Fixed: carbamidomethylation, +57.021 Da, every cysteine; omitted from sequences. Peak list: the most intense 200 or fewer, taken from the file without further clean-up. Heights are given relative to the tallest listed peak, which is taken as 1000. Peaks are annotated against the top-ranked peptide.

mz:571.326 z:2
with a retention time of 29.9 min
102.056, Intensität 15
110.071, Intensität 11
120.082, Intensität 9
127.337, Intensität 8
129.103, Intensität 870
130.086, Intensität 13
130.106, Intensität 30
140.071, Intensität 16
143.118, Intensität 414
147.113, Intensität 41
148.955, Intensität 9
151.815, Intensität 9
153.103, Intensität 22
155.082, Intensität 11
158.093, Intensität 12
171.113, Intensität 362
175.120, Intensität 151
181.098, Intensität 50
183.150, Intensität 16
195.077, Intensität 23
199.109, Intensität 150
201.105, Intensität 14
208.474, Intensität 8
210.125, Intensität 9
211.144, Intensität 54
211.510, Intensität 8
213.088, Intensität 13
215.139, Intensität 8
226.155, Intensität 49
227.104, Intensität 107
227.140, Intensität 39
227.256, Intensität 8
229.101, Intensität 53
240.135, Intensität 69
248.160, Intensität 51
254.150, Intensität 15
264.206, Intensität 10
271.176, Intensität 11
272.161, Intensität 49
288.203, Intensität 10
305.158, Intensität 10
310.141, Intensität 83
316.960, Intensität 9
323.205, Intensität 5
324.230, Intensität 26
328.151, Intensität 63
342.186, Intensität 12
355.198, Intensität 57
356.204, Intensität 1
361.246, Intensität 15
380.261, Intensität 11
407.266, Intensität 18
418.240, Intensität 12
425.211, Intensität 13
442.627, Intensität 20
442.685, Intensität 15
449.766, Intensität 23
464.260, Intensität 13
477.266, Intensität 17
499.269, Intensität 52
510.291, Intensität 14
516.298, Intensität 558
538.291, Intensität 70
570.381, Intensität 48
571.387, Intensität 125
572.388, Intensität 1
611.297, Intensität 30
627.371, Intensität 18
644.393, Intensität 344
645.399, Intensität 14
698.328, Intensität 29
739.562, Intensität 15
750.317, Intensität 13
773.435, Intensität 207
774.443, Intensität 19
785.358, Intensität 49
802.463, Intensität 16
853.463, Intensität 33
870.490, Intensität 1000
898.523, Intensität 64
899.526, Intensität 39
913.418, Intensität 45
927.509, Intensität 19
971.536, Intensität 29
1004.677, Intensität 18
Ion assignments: E immonium at 102.056, a2 at 143.118, b2-H2O at 153.103, y1-NH3 at 158.093, b2 at 171.113, y1 at 175.120, TP-H2O internal at 181.098, TP internal at 199.109, PM-CO internal at 201.105, LT internal at 215.139, KP internal at 226.155, PE internal at 227.104, PM internal at 229.101, b3-H2O at 254.150, y2-NH3 at 271.176, b3 at 272.161, y2 at 288.203, TPE-H2O internal at 310.141, TPE internal at 328.151, PMI internal at 342.186, PEK internal at 355.198, PEK internal 13C at 356.204, y8-H2O^2 at 477.266, y4-NH3 at 499.269, y4 at 516.298, y5-NH3 at 627.371, y5 at 644.393, y5 13C at 645.399, y6 at 773.435, y6 13C at 774.443, y7-NH3 at 853.463, y7 at 870.490, y8 at 971.536
Rank 1: GLTPEKPMIR
Assignment confidence: confident
Chemical formula: C50H88N14O14S
Theoretical neutral mass: 1140.6325 Da
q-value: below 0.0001
Neutral mass: 1140.637 Da
Likely co-fragmented peptide: ETGASSGTMFR (2+, m/z 572.26): y5 at 611.297, y6 at 698.328, y7 at 785.358, y9 at 913.418

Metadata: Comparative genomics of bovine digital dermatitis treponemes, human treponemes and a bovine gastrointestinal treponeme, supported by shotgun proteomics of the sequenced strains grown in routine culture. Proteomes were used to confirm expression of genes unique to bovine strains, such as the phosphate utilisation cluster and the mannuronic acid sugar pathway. Experimental condition: material: cell pellet. The peptides come from proteins digested with trypsin. Measured on Q Exactive.